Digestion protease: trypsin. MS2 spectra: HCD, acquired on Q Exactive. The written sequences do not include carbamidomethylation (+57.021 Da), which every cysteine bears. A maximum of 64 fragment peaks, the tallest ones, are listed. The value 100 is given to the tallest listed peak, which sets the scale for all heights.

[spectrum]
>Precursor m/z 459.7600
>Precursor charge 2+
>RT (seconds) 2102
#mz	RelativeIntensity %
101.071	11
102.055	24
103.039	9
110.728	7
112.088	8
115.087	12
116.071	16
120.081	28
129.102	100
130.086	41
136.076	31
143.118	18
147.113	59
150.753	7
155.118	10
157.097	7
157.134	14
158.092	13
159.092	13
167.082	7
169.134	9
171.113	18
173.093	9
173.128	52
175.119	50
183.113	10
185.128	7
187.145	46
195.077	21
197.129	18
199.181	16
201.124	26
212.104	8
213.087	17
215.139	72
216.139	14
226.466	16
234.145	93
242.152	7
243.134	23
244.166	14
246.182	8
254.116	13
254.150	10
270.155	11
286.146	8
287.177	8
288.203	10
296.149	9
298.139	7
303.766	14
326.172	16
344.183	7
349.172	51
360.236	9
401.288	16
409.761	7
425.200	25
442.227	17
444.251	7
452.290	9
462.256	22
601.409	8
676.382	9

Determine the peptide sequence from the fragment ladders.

The 2+ precursor at m/z 459.7600 corresponds to a neutral mass of 917.505 Da.

y ladder (C-terminus first), start = water + proton (19.018):
y1 147.113: +128.095 = K
y2 234.145: +87.032 = S
y3 349.172: +115.027 = perhaps D
y4 462.256: +113.084 = L/I
y6 676.382: +214.126 = tentatively L/I + T, order unknown
From the last y ion to the intact peptide (MH+): 242.13 = tentatively E + L/I, or K + N, order unknown

Series: b; read from: N-terminus; start: a proton (1.007):
b2 243.134: +242.127 = tentatively E + L/I, or K + N, order unknown
b3 344.183: +101.049 = T

b 344.183 plus y 462.256 differs from the neutral mass plus two protons by 113.08 = L/I

From these steps alone: <gap 242.127>TLL<gap 115.027>SK. Any L could be I.

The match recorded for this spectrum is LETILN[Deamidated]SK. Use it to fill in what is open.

Gap 242.127 -> LE (242.127)
Gap 115.027 -> N[Deamidated] (115.027)
The whole peptide comes to 917.507 Da, against 917.505 measured.

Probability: 0.99
Marked peaks:
mz,ion
102.055,immonium E
129.102,y1-18
130.086,y1-17
147.113,y1
215.139,a2
234.145,y2
243.134,b2
326.172,b3-18
344.183,b3
349.172,y3
462.256,y4
676.382,y6